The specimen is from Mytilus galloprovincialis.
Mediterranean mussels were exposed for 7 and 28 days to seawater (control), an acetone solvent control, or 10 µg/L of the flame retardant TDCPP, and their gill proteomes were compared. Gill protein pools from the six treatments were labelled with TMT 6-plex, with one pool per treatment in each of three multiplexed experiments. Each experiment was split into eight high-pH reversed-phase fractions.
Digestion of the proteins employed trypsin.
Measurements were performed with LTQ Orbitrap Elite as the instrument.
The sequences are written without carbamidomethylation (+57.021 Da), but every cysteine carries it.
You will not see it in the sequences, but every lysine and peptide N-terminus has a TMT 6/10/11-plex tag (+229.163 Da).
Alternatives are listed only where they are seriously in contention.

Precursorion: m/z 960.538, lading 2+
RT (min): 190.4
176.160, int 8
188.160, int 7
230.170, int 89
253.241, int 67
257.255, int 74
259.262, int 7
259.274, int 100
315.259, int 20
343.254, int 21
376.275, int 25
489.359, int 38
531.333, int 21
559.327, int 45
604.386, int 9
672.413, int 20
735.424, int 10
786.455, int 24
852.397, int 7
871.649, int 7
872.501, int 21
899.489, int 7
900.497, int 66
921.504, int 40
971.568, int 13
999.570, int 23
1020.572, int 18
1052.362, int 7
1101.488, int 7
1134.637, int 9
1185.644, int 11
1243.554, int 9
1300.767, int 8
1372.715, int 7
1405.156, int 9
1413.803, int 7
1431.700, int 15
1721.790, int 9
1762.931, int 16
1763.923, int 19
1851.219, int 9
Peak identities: whole tag = 230.170, a1 = 315.259, b1 = 343.254, y1 = 376.275, y2 = 489.359, a3 = 531.333, b3 = 559.327, y3 = 604.386, b4 = 672.413, y4 = 735.424, b5 = 786.455, a6 = 872.501, b6 = 900.497, y5 = 921.504, a7 = 971.568, b7 = 999.570, y6 = 1020.572, b8 = 1185.644, b10 = 1431.700
Rank 1: ISEINNVWMDLK (99%)
Chemical formula: C81[13C]8H144N18[15N]2O24S
Calculated monoisotopic mass: 1919.0592 Da
Backbone bonds with an ion: 10 of 11